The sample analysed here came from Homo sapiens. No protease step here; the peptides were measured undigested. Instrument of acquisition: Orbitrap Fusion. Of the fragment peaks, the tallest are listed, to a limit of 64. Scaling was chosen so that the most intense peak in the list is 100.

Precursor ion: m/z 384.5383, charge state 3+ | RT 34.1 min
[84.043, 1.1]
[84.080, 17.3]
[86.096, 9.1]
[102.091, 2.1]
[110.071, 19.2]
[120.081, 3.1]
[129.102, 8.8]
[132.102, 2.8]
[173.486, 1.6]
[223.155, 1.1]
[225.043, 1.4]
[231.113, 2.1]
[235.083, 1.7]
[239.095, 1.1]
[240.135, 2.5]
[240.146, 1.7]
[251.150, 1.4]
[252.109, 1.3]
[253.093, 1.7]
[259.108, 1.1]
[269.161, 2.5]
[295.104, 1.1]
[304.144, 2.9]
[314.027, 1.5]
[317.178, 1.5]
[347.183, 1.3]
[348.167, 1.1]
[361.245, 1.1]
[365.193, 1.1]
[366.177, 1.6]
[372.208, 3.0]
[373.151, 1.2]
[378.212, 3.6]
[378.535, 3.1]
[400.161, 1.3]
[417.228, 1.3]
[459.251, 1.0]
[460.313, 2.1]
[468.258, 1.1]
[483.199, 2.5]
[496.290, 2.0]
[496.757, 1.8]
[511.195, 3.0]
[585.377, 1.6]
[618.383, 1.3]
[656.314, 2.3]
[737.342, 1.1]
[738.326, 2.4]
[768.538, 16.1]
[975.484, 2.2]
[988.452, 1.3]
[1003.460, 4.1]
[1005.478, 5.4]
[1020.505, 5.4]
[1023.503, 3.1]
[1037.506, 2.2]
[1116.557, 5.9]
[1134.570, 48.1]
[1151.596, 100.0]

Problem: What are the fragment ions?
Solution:
- y1, 132.102
- y2, 269.161
- y4, 496.290
- y5^2, 317.178
- y8, 1023.503
- b5, 656.314
- b8, 1020.505
- y2-H2O, 251.150
- y3-H2O, 365.193
- y3-NH3, 366.177
- y8-H2O, 1005.478
- b2-NH3, 240.135
- b2-H2O^2, 120.081
- p-H2O^3, 378.535
- p, 1151.596
- int(FDH), 400.161
- Imm-Q-NH3, 84.043
- Imm-K-NH3, 84.080
- Imm-L/I, 86.096
- Imm-H, 110.071

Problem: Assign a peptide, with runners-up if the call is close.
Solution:
1. KQFDHLNHL | 99%

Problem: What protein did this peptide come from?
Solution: Nucleobindin-2 (NUCB2, P80303), residues 137 to 145.

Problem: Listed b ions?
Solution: b5 and b8.